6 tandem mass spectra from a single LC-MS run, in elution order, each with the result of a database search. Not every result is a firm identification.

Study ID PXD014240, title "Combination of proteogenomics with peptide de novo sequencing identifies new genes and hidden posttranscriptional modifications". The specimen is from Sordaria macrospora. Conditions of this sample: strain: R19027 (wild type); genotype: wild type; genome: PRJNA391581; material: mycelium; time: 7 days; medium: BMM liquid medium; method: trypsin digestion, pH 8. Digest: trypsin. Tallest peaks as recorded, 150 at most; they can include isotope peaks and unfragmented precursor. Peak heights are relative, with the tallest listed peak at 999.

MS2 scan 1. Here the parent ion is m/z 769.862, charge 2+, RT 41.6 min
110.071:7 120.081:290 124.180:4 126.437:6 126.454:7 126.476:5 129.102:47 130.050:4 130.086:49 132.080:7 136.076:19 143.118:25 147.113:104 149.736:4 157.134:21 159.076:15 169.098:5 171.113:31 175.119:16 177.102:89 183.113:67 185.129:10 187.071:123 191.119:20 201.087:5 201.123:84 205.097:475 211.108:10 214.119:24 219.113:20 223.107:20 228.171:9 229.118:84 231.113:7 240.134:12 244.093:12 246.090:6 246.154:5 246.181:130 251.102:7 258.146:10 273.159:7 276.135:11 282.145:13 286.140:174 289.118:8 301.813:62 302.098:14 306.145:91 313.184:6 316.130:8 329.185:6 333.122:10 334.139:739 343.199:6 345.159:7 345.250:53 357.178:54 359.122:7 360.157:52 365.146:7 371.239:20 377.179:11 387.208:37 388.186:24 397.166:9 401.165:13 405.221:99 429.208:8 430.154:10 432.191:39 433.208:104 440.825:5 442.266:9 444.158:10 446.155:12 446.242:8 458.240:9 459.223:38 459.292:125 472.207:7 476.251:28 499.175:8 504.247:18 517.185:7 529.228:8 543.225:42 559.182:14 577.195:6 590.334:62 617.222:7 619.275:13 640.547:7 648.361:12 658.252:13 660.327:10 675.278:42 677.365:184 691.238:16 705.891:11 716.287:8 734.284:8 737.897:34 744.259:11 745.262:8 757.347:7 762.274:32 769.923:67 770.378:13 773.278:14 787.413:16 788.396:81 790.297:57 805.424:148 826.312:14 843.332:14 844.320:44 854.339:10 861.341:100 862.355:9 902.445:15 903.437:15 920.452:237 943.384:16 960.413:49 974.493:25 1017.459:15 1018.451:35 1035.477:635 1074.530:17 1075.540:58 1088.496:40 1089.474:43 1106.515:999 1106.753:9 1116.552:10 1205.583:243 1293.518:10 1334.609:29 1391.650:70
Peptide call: FGEVADDQSMNVVK (0.99)
Modified residues: none | Cleavages seen: 13 of 13 | Neutral mass: 1537.709 Da
Peak assignments:
120.08  imm(F)
129.10  y1-H2O
130.09  y1-NH3
143.12  int VA-CO
147.11  y1
159.08  int GE-CO
171.11  int VA
177.10  a2
187.07  int GE
201.12  int EV-CO
205.10  b2
211.11  int EV-H2O
214.12  int NV
228.17  y2-H2O
229.12  int EV
244.09  int DQ
246.09  int MN
246.18  y2
286.14  int GEV
302.10  int ADD
306.15  a3
313.18  int NVV
316.13  b3-H2O
333.12  int SMN
334.14  b3
345.16  int MNV
345.25  y3
357.18  int GEVA
359.12  int DDQ
401.17  int VADD
430.15  int ADDQ
432.19  int SMNV
433.21  b4
442.27  y4-NH3
446.16  int DDQS
459.29  y4
476.25  a5
504.25  b5
590.33  y5
619.28  b6
677.37  y6
716.29  b7-H2O
787.41  y7-H2O
788.40  y7-NH3
805.42  y7
902.45  y8-H2O
920.45  y8
1017.46  y9-H2O
1018.45  y9-NH3
1035.48  y9
1088.50  y10-H2O
1106.52  y10
1205.58  y11
1391.65  y13

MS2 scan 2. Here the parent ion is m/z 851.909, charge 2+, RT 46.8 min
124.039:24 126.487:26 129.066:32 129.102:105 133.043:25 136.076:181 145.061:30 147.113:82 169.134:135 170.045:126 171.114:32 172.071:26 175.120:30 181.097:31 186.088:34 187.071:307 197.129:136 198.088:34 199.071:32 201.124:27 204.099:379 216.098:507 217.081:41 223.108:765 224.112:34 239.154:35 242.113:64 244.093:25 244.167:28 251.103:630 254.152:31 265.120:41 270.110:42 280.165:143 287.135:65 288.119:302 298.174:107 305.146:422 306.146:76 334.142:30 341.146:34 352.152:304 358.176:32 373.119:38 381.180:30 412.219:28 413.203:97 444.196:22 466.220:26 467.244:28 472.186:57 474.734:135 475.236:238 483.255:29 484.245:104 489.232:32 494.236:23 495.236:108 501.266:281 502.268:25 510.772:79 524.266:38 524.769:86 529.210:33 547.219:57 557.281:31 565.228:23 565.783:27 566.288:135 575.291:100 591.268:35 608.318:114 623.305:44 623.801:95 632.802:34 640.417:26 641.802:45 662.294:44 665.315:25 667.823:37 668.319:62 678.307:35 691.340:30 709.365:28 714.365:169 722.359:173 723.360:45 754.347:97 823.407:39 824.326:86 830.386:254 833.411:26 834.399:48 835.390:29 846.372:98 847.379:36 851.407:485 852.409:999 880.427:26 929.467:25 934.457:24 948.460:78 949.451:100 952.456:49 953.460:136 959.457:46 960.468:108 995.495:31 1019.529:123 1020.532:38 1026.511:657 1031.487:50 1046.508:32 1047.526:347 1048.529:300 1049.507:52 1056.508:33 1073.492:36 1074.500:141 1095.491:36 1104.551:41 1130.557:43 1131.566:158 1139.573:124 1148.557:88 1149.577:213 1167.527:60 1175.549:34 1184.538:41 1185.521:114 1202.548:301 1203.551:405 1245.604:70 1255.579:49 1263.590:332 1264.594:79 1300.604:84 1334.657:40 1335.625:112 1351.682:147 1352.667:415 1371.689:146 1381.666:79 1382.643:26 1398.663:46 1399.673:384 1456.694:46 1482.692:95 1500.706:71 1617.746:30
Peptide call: SYTPPYHLNEPVTNA (0.99)
Modified residues: none | Cleavages seen: 8 of 14 | Neutral mass: 1701.803 Da
Peak assignments:
136.08  imm(Y)
186.09  y2-H2O
187.07  y2-NH3
204.10  y2
223.11  a2
224.11  a2 isotope
251.10  b2
280.17  int PVT-H2O
287.14  y3-H2O
288.12  y3-NH3
298.17  int PVT
305.15  y3
306.15  y3 isotope
334.14  b3-H2O
341.15  int NEP
352.15  b3
358.18  int PPY
412.22  int PVTN
483.26  y5-H2O
484.25  y5-NH3
489.23  y9-NH3++
494.24  int HLNE
495.24  int PPYH
501.27  y5
502.27  y5 isotope
608.32  int PPYHL
641.80  b11-NH3++
667.82  y12-NH3++
722.36  int PPYHLN
723.36  int PPYHLN isotope
754.35  int PYHLNE
846.37  b7
847.38  b7 isotope
959.46  b8
1073.49  b9
1184.54  b10-H2O
1185.52  b10-NH3
1202.55  b10
1203.55  b10 isotope
1334.66  y12-NH3
1351.68  y12
1381.67  b12-NH3
1398.66  b12
1482.69  b13-NH3

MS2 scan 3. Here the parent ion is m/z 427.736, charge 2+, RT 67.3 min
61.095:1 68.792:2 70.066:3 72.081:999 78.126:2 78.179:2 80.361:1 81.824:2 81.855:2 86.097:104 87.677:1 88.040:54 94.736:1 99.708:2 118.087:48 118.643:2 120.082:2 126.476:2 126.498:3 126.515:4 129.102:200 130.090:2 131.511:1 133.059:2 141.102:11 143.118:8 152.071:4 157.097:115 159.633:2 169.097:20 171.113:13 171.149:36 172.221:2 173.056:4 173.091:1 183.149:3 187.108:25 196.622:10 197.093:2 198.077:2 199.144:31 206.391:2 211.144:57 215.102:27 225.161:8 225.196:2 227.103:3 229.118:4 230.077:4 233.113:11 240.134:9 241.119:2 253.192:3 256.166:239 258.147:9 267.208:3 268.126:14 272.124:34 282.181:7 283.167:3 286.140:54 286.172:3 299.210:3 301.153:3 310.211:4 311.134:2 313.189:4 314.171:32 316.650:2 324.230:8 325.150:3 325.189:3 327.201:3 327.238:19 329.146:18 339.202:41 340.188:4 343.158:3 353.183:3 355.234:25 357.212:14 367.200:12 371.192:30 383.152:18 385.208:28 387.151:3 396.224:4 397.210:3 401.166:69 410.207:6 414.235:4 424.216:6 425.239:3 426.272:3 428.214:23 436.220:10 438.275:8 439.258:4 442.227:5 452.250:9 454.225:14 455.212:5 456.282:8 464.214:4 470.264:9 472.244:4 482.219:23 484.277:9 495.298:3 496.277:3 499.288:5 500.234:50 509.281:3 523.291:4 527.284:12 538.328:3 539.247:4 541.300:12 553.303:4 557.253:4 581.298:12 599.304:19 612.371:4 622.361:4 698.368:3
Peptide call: GVVVDGLD[Dehydrated]V (0.70); alternatively GVVVD[Dehydrated]GLDV (0.05)
Positional isomers that this scan does not fully resolve.
Neutral mass: 853.457 Da
Peak assignments (best match):
72.08  imm(V)
86.10  imm(L/I)
88.04  imm(D)
118.09  y1
129.10  a2
143.12  int GL-CO
157.10  b2
171.11  int GL
171.15  int VV-CO
173.06  int DG
197.09  y2-H2O
199.14  int VV
215.10  y2
256.17  b3
272.12  int VDG
286.14  int DGL
314.17  int VVD
327.24  a4
355.23  b4
367.20  y4-H2O
371.19  int VVDG
385.21  y4
452.25  b5-H2O
470.26  b5
499.29  a6
500.23  y5
527.28  b6
581.30  y6-H2O
599.30  y6
622.36  b7-H2O
698.37  y7

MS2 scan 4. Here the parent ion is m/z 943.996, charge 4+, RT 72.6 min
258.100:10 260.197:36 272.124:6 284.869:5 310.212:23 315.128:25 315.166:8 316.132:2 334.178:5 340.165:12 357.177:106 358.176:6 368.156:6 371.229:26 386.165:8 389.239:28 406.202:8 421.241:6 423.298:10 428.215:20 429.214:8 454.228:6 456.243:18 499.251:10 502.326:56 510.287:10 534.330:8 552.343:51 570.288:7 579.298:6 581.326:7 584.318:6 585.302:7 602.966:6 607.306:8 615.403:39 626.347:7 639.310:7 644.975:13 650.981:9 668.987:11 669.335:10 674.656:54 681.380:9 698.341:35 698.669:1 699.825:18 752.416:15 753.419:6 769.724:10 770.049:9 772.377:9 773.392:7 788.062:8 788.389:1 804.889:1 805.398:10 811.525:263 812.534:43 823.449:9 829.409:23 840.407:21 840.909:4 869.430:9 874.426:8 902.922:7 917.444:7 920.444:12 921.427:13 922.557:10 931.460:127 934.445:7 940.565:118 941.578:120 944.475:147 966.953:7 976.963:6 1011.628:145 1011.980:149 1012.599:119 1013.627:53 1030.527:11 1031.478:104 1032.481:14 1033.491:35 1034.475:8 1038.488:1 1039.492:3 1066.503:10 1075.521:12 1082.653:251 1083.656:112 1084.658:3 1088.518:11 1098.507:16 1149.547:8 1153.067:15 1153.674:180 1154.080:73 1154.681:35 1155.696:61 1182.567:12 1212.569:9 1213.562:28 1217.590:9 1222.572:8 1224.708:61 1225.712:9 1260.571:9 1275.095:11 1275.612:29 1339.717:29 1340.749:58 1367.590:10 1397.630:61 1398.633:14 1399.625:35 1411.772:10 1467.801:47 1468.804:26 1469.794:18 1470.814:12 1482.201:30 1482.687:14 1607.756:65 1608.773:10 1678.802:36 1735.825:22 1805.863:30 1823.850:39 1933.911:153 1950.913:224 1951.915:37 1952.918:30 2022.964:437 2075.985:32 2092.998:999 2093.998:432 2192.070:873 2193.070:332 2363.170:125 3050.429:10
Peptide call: RVEAQTSGSN[Deamidated]GATHPIAGSQAAVLGADAAAAEPVLLEIK isolated at M+1 (0.90)
Modified residues: deamidation on N10 | Cleavages seen: 25 of 38 | Neutral mass: 3771.955 Da (M+1 peak)
Peak assignments:
260.20  y2
272.12  int AAE
310.21  int PVL
315.13  int GADA
316.13  int GADA isotope
334.18  b6-H2O++
357.18  int LGAD
371.23  y3-H2O
389.24  y3
406.20  b8-H2O++
423.30  int PVLL
428.22  int VEAQ
429.21  int VEAQ isotope
502.33  y4
584.32  b5
615.40  y5
650.98  b20+++
674.66  b21+++
698.34  b22+++
772.38  b7
788.06  b25+++
788.39  b25+++ isotope
811.53  y7
812.53  y7 isotope
829.41  b8
902.92  b19-H2O++
922.56  y8-H2O
940.57  y8
966.95  b20-H2O++
1031.48  b10
1032.48  b10 isotope
1038.49  b22-NH3++
1082.65  y10
1083.66  y10 isotope
1084.66  y10 2nd isotope
1153.07  b24++
1153.67  y11
1154.68  y11 isotope
1224.71  y12
1225.71  y12 isotope
1260.57  b13
1339.72  y13
1397.63  b14
1398.63  b14 isotope
1467.80  y15
1468.80  y15 isotope
1607.76  b16
1678.80  b17
1735.83  b18
1805.86  b19-NH3
1933.91  b20-NH3
1950.91  b20
1951.92  b20 isotope
1952.92  b20 2nd isotope
2075.99  b22-NH3
2093.00  b22
2094.00  b22 isotope
2192.07  b23
2193.07  b23 isotope

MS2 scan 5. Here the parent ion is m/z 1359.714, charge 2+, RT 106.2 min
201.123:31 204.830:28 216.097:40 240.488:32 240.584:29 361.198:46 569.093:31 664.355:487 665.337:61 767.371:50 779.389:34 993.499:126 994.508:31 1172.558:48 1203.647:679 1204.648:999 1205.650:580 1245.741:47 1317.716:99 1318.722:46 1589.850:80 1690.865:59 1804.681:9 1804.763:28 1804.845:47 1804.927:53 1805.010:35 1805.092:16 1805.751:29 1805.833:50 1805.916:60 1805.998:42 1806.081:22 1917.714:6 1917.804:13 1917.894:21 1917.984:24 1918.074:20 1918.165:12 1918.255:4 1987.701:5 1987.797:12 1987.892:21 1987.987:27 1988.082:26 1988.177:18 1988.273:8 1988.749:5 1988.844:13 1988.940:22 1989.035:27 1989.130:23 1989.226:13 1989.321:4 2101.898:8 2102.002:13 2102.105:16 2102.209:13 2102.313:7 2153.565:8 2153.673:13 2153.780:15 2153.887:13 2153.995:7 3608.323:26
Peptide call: SLNTNSIALNTGN[Deamidated]TIPITLDGFVWR (0.25)
Neutral mass: 2717.413 Da
Peak assignments:
201.12  b2
216.10  int NT
361.20  y2
664.36  y5
779.39  y6
993.50  y8
994.51  y8 isotope
1203.65  y10
1204.65  y10 isotope
1205.65  y10 2nd isotope
1589.85  y14
1690.87  y15
1804.93  y16
1917.98  y17
1989.04  y18
2102.11  y19

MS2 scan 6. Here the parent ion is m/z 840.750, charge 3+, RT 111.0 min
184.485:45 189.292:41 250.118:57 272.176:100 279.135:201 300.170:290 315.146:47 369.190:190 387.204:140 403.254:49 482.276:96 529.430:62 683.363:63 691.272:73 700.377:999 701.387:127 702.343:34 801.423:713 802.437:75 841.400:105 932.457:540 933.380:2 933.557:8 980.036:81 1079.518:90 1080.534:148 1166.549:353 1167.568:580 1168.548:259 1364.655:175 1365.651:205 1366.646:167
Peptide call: LWSIWQDLNPTSFMTPRPAPY (0.90)
Modified residues: none | Cleavages seen: 9 of 20 | Neutral mass: 2519.228 Da
Peak assignments:
272.18  a2
279.14  y2
300.17  b2
315.15  int WQ
369.19  b3-H2O
387.20  b3
482.28  b4-H2O
683.36  y6-NH3
700.38  y6
701.39  y6 isotope
801.42  y7
932.46  y8
1079.52  y9
1166.55  y10
1364.66  y12
1365.65  y12 isotope
1366.65  y12 2nd isotope